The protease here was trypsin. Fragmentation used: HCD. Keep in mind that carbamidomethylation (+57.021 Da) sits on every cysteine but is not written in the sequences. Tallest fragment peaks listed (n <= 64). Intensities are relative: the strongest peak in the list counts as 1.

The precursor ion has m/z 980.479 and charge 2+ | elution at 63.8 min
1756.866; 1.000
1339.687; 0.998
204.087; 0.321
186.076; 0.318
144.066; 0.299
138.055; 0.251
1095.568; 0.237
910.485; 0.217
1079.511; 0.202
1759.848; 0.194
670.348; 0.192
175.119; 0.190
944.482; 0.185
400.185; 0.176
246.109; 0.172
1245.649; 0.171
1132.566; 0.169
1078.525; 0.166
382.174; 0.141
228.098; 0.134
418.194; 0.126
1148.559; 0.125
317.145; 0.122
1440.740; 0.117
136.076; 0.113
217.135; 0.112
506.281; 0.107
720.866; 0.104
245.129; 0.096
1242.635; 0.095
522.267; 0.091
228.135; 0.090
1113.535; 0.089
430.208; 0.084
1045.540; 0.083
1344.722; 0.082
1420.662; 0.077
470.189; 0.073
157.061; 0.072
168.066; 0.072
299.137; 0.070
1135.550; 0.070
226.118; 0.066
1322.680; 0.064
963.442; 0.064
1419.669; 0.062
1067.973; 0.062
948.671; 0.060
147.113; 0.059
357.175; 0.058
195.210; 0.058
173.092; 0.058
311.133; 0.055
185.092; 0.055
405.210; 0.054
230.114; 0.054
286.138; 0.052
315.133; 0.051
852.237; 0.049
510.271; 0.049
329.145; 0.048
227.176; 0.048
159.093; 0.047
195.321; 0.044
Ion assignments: y_1 +R (175.12) | y_4 +SML (506.28) | y_8 (910.49) | y_10 +GQ (1095.57) | y_11 +F (1242.64) | y_12 +P (1339.69) | y_12 2+ (670.35) | y_13 +T (1440.74) | y_13 2+ (720.87) | b_3 +SSA (246.11) | b_4 +A (317.15) | b_5 +T (418.19) | b_2-H2O (157.06) | b_3-H2O (228.10) | b_4-H2O (299.14) | b_5-H2O (400.19) | ox HexNAc fragment (138.06) | ox HexNAc fragment (144.07) | ox HexNAc-2H2O (168.07) | ox HexNAc-H2O (186.08) | ox HexNAc (204.09) | Y0 (1756.87) | internal-AT (173.09) | internal-PF-CO (217.14) | internal-SAA (230.11) | internal-PF (245.13) | internal-PFGQ (430.21)
Best candidate: SSAATPFGQSAFVSMLR + O-linked sugar of composition HexNAc1 (+203.079 Da) (site open) [0.90]
Measured neutral mass: 1958.943 Da